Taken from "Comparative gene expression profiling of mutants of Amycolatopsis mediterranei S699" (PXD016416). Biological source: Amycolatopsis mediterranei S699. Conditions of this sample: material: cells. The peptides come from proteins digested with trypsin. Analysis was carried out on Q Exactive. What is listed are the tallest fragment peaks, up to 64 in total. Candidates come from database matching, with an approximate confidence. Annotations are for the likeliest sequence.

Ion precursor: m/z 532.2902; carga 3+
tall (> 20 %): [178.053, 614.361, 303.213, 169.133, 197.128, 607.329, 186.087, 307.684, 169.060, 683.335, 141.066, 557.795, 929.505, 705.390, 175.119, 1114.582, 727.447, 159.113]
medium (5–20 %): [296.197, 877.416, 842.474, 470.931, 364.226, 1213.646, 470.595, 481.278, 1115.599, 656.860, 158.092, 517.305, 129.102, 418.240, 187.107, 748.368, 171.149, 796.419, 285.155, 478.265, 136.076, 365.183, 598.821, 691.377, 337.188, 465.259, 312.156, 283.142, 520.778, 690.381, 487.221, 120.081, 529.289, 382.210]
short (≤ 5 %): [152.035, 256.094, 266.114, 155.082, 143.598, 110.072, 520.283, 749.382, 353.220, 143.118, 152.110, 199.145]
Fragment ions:
| m/z | ion |
|---|---|
| 175.12 | y_1 |
| 303.21 | y_2 |
| 152.11 | y_2^2 |
| 418.24 | y_3 |
| 517.31 | y_4 |
| 614.36 | y_5 |
| 307.68 | y_5^2 |
| 727.45 | y_6 |
| 364.23 | y_6^2 |
| 842.47 | y_7 |
| 929.51 | y_8 |
| 465.26 | y_8^2 |
| 529.29 | y_9^2 |
| 1114.58 | y_10 |
| 557.80 | y_10^2 |
| 1213.65 | y_11 |
| 607.33 | y_11^2 |
| 656.86 | y_12^2 |
| 705.39 | y_13^2 |
| 470.60 | y_13^3 |
| 186.09 | b_2 |
| 283.14 | b_3 |
| 382.21 | b_4 |
| 481.28 | b_5 |
| 143.60 | y_2-NH3^2 |
| 598.82 | y_11-NH3^2 |
| 169.06 | b_2-NH3 |
| 266.11 | b_3-NH3 |
| 365.18 | b_4-NH3 |
| 520.28 | b_6-H2O |
| 158.09 | a_2 |
| 169.13 | internal PV-CO |
| 171.15 | internal VV-CO |
| 197.13 | internal PV |
| 199.15 | internal VV |
| 285.16 | internal VGQ |
| 296.20 | internal PVV |
| 312.16 | internal PVD |
| 353.22 | internal PVVG |
| 470.93 | y_13^3 13C |
Likeliest peptide: ANPVVGQSDLPVDKR, 99%
PTMs: none
Chemical formula: C68H115N21O23
Intensity explained: 72%
Bond coverage: 13 of 14
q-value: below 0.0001
Protein match: NADH dehydrogenase (RAM_42040, A0A9R0UDH5)
Measured neutral mass: 1593.849 Da